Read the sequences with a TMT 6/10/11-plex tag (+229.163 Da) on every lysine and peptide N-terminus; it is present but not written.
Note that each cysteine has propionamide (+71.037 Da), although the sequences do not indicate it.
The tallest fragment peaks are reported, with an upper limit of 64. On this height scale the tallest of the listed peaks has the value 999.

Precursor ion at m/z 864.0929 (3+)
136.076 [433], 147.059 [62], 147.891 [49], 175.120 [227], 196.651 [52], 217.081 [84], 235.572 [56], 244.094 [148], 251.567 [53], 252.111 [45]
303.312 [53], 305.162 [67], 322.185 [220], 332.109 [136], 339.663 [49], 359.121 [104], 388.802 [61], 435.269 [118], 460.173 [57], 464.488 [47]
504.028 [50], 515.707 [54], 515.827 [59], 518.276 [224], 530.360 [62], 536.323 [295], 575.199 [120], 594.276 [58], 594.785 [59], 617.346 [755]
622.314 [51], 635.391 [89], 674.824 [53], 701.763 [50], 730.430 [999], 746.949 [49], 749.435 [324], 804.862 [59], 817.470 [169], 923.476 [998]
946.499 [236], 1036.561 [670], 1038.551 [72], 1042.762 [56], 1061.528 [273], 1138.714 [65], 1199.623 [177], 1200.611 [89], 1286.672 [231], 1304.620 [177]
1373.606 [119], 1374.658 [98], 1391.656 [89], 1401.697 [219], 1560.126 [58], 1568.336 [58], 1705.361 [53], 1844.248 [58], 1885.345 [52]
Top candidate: SSNVLSEDQDSYLCNVTLFR
Chance of being right: 99%
Mods: only the fixed ones
Formula: C108[13C]4H177N28[15N]O39S
Calculated monoisotopic mass: 2589.2584 Da
Mass error: -0.6 ppm
Explained intensity: 78%
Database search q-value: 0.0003
Neutral mass: 2589.257 Da
Residues the ladder does not order: S1-N3
Matched peaks:
immonium Y 136.076
y1 175.120
SE internal 217.081
DQ internal 244.094
y2-NH3 305.162
y2 322.185
SED internal 332.109
DQD internal 359.121
y3 435.269
b3 518.276
y4 536.323
b4 617.346
y5 635.391
b5 730.430
y6 749.435
b6 817.470
y7 923.476
b7 946.499
y8 1036.561
b8 1061.528
y9 1199.623
y10 1286.672
b10 1304.620
b11 1391.656
y11 1401.697

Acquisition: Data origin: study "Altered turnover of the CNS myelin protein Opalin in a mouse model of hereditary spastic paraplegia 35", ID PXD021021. Source organism: Mus musculus. Recorded for this sample: material: brain myelin; mixed conditions: wild type and FA2H knockout at 6, 13 and 17 months. Enzyme: trypsin. Measured on LTQ Orbitrap Velos. Fragment peaks have been charge-reduced to 1+ wherever their charge could be determined.